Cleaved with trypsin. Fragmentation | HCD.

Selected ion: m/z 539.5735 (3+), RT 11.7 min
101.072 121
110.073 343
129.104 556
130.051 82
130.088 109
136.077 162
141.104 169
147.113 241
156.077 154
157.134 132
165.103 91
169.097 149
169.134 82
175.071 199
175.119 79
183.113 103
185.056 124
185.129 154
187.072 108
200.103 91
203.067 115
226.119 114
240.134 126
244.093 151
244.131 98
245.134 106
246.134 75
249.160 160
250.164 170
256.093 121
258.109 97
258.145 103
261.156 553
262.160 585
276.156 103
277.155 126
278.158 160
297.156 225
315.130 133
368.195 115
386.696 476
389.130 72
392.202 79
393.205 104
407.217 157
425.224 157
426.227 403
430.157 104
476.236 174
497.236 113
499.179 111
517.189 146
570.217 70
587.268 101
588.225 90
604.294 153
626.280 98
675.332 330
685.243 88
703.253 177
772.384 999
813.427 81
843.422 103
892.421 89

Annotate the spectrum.
Q immonium 101.072
y1-H2O 129.104
y1-NH3 130.088
y1 147.113
a2 175.071
b2-H2O 185.056
internal GAA 200.103
b2 203.067
internal AAP 240.134
internal ADG 244.093
b3-H2O 256.093
internal AAD 258.109
y2-H2O 258.145
y2 276.156
internal PAQ 297.156
internal ADGA 315.130
internal APAQ 368.195
y7^2 386.696
b4 389.130
y4 476.236
internal PAQAE 497.236
b6-H2O 499.179
b6 517.189
b7-H2O 570.217
y5-NH3 587.268
b7 588.225
y5 604.294
internal PAQAEE 626.280
y6 675.332
b8-H2O 685.243
b8 703.253
y7 772.384
y8 843.422

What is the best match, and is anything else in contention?
DSADGAADAAPAQAEEK (very high)